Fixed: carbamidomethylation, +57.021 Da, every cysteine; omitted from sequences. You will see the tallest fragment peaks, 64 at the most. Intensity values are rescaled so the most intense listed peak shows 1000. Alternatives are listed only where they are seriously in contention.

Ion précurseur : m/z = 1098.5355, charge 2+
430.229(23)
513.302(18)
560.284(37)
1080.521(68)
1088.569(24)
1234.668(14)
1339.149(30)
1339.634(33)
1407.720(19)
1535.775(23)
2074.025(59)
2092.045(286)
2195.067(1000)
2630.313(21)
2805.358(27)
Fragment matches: 1088.569 y11 | 1407.720 y14 | 1535.775 y16
Ranked matches:
#1 NICCIGAGYVGGPSCSVIALK	0.60

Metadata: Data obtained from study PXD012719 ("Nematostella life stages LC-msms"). Sample species: Nematostella vectensis. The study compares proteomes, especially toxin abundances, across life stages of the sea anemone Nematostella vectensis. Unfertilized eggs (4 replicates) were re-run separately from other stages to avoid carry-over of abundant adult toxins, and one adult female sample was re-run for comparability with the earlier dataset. Enzymatic digestion was performed using trypsin. Measurements were performed with Q Exactive as the instrument. Fragment m/z values are singly charged equivalents where a charge could be assigned, and as recorded otherwise.